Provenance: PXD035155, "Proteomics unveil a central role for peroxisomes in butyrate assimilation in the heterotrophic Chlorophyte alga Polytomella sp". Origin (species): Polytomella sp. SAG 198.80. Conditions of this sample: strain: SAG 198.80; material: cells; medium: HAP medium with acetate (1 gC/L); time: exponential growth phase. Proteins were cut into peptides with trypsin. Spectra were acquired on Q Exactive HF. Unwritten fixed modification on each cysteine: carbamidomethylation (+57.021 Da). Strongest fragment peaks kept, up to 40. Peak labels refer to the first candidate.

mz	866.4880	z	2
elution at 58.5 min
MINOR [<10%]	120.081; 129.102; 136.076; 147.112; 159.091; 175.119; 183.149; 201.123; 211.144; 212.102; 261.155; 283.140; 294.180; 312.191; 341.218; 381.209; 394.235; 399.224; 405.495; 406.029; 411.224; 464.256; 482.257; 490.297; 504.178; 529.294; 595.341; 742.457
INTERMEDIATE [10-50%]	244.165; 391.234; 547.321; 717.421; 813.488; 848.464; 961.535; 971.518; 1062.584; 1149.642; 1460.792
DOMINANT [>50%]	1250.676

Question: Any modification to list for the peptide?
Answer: No reportable modification.

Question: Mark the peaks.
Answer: 147.112 -> y1 +K; 244.165 -> y2 +P; 391.234 -> y3 +F; 490.297 -> y4 +V; 547.321 -> y5 +G; 717.421 -> y7 +GI; 848.464 -> y8 +M; 961.535 -> y9 +L; 1062.584 -> y10 +T; 1149.642 -> y11 +S; 1250.676 -> y12 +T; 1460.792 -> y14 +PL; 129.102 -> y1-18; 183.149 -> int. IP-28; 211.144 -> int. IP; 294.180 -> int. PLT-18; 312.191 -> int. PLT; 399.224 -> int. PLTS; 120.081 -> imm F

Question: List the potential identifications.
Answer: TGIPLTSTLMGIGVFPK
Confidence: 0.99
Other possibilities: n/a

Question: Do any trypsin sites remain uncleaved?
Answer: Count: 0.

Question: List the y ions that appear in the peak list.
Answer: y1, y2, y3, y4, y5, y7, y8, y9, y10, y11, y12 and y14.

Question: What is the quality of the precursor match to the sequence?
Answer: The theoretical m/z is 866.4893, which gives an error of -1.5 ppm.